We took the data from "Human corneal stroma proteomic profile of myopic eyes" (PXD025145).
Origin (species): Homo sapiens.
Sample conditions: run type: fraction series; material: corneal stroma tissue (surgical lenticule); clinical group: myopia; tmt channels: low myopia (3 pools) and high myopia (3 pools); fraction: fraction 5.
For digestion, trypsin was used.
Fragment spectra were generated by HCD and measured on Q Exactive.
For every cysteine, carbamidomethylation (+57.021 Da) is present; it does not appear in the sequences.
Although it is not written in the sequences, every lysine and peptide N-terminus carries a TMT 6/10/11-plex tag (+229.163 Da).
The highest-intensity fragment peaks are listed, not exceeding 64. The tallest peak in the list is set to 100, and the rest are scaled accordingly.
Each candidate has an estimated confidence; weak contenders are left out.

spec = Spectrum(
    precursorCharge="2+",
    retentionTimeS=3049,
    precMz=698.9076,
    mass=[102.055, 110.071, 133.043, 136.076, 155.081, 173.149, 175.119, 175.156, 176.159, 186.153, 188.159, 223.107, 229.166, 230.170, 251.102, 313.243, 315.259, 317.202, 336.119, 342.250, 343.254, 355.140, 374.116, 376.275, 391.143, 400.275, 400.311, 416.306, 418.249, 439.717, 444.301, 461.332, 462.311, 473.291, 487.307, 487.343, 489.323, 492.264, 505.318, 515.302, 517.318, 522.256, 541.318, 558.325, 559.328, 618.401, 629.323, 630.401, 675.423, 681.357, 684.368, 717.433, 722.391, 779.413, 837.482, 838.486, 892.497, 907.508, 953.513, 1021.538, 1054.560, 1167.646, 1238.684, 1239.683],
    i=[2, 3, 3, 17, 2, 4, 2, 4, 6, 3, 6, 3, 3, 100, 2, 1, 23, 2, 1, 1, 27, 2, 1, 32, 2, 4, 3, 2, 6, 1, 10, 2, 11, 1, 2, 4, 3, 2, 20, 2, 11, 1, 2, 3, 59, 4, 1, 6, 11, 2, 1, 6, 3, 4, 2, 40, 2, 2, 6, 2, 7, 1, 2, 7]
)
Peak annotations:
y1	376.275
y2	505.318
y3	618.401
y4	675.423
y5	838.486
y6	953.513
y7	1054.560
b1	343.254
b2	444.301
b3	559.328
b4	722.391
b5	779.413
b6	892.497
b7	1021.538
y2-H2O	487.307
b3-H2O	541.318
a1	315.259
a2	416.306
internal N(deam)YG	336.119
E immonium	102.055
Y immonium	136.076
whole tag	230.170
Top hit: ITN(deam)YGIEK (confidence 0.99)
Mods: deamidation on N3
Molecular formula: C58[13C]8H107N11[15N]2O19
Calculated monoisotopic mass: 1395.8015 Da
Precursor error: -0.6 ppm
Explained intensity: 73%
Bond coverage: 7 of 7
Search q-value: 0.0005
Protein match: Keratocan (KERA, O60938)
Species: Homo sapiens
Observed mass: 1395.801 Da
Stretches of unproven order: none